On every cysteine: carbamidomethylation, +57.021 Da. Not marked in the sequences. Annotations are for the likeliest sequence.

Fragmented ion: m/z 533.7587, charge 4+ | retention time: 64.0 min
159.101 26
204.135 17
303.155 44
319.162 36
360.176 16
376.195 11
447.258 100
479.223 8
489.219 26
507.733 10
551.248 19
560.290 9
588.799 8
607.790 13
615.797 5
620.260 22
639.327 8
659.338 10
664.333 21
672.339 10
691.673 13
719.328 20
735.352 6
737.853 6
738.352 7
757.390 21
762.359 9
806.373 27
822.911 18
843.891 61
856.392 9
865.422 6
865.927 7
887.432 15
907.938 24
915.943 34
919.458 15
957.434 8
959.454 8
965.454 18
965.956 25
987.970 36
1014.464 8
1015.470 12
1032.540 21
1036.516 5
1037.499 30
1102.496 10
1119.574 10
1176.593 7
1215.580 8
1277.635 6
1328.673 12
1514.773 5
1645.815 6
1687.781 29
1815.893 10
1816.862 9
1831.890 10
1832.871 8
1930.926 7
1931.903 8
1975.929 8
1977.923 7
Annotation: {"z1": 159.101, "c2": 204.135, "z3": 303.155, "c3": 319.162, "z4": 360.176, "y4": 376.195, "c4": 447.258, "z9(2+)": 479.223, "z5": 489.219, "z10(2+)": 507.733, "z11(2+)": 551.248, "c10(2+)": 560.290, "c11(2+)": 588.799, "z12(2+)": 607.790, "z6": 620.260, "c12(2+)": 639.327, "c6": 659.338, "z13(2+)": 664.333, "z7": 719.328, "y7": 735.352, "z14(2+)": 737.853, "z14(2+) 13C": 738.352, "c14(2+)": 757.390, "c7": 806.373, "c15(2+)": 822.911, "z16(2+)": 843.891, "z8": 856.392, "c16(2+)": 887.432, "z17(2+)": 907.938, "c17(2+)": 915.943, "c8": 919.458, "z9": 957.434, "c18(2+)": 959.454, "z18(2+)": 965.454, "z18(2+) 13C": 965.956, "c19(2+)": 987.970, "z10": 1014.464, "z10+1": 1015.470, "c9": 1032.540, "z11+1": 1102.496, "c10": 1119.574, "c11": 1176.593, "z12+1": 1215.580, "c12": 1277.635, "z13+1": 1328.673, "z16+1": 1687.781}
Match: SVDKDPM[+15.9949]LLSGTHVMEGSGR
Estimated confidence: 0.99
Mods: oxidation on M7
Chemical formula: C87H146N26O32S2
Error: +0.9 ppm
Intensity explained: 84%
Cleavages seen: 17 of 19
From protein: Plasma membrane calcium-transporting ATPase 2 (Atp2b2, Q9R0K7)
Location: 251-270
Species: Mus musculus
Measured neutral mass: 2131.006 Da
Stretches of unproven order: S1-V2, D5-P6

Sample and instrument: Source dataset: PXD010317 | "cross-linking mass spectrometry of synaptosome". organism=Mus musculus. Proteolysis: trypsin. Instrument: LTQ Orbitrap Elite, ETD.